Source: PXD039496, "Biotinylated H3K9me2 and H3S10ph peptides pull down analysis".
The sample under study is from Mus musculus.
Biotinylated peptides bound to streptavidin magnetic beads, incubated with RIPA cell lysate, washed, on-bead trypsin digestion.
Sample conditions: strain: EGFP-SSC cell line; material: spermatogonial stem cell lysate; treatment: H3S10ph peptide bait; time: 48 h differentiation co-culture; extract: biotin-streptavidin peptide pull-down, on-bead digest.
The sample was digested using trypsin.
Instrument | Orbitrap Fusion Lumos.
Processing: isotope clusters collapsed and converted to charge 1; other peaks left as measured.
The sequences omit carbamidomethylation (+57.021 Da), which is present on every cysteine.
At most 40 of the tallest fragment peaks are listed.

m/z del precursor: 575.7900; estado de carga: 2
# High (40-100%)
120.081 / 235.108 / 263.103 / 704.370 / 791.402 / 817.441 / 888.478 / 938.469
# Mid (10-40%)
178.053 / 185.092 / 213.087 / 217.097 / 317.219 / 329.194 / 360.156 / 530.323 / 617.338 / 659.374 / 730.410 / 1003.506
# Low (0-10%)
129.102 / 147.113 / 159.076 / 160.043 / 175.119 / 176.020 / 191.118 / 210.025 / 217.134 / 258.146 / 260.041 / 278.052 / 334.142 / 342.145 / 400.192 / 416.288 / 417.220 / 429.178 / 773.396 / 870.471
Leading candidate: FDASAENVGIK
Chance of being right: 0.99
Mods: none
Molecular formula: C50H79N13O18
Monoisotopic mass: 1149.5666 Da
Mass error: -1.0 ppm
Bonds covered: 8 of 10
Protein match: Proliferation marker protein Ki-67 (Mki67, E9PVX6)
Position in protein: 3041-3051
Taxon: Mus musculus
Observed mass: 1149.565 Da
Order taken from the database: E6-N7, G9-I10
Matched peaks: y1 at 147.113, y3 at 317.219, y4 at 416.288, y6 at 659.374, y7 at 730.410, y8 at 817.441, y9 at 888.478, y10 at 1003.506, b2 at 263.103, b3 at 334.142, y1-H2O at 129.102, y9-H2O at 870.471, a2 at 235.108, int. AS at 159.076, imm F at 120.081